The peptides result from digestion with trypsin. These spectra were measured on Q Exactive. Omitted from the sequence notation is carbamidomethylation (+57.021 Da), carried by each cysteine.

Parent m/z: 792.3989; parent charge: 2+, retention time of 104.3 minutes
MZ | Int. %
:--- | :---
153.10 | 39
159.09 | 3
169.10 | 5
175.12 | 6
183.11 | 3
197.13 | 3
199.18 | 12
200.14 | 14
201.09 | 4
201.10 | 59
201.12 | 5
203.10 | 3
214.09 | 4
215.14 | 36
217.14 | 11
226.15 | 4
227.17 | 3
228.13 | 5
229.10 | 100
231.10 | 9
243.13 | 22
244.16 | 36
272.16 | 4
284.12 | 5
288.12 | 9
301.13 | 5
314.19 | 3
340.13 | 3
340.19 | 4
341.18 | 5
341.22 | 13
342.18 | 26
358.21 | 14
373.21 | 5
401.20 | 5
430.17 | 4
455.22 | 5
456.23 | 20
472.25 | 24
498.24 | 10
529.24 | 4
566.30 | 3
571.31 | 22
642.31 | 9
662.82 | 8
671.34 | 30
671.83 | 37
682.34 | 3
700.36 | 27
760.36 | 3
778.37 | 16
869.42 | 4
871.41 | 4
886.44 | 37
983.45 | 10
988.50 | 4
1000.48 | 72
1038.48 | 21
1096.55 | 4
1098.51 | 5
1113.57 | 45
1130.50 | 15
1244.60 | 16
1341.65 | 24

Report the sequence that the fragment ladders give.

Precursor m/z 792.3989, charge 2+, neutral mass 1582.783 Da.

Reading the y ions from the C-terminus, with water plus a proton (19.018) as the start:
y2 244.16: +225.14 = a gap that could be K + P
y3 358.21: +114.05 = N
y4 472.25: +114.04 = N
y5 571.31: +99.06 = V
y6 700.36: +129.05 = E
y7 886.44: +186.08 = W
y8 1000.48: +114.04 = N
y9 1113.57: +113.09 = L/I
y10 1244.60: +131.03 = M
y11 1341.65: +97.05 = P
Between the last y ion and the whole peptide (MH+): 242.14 = a gap that could be E + L/I, or K + N

For the b series, read from the N-terminus and start from a proton (1.007):
b2 243.13: +242.12 = a gap that could be E + L/I, or K + N
b3 340.19: +97.06 = P

These singly charged ions give only part of the sequence: [242.12 Da]PMLNWEVNN[225.14 Da]. Each L may be isoleucine.

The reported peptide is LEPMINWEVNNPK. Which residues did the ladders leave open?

- LE: calculated 242.127, observed 242.12
- PK: calculated 225.148, observed 225.14
The whole peptide comes to 1582.781 Da, against 1582.783 measured.

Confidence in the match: 99%
Explained peaks: 159.09 [imm. W] | 200.14 [int IN-CO] | 201.10 [int PM-CO] | 215.14 [a2] | 226.15 [y2-H2O] | 228.13 [int IN] | 229.10 [int PM] | 243.13 [b2] | 244.16 [y2] | 301.13 [int NW] | 340.19 [b3] | 341.18 [y3-NH3] | 342.18 [int PMI] | 358.21 [y3] | 430.17 [int NWE] | 455.22 [y4-NH3] | 456.23 [int PMIN] | 472.25 [y4] | 529.24 [int NWEV] | 566.30 [b5-H2O] | 571.31 [y5] | 642.31 [int PMINW] | 662.82 [y11-NH3^2+] | 671.34 [y11^2+] | 671.83 [y11^2+ iso1] | 682.34 [y6-H2O] | 700.36 [y6] | 869.42 [y7-NH3] | 886.44 [y7] | 983.45 [y8-NH3] | 1000.48 [y8] | 1096.55 [y9-NH3] | 1113.57 [y9] | 1244.60 [y10] | 1341.65 [y11]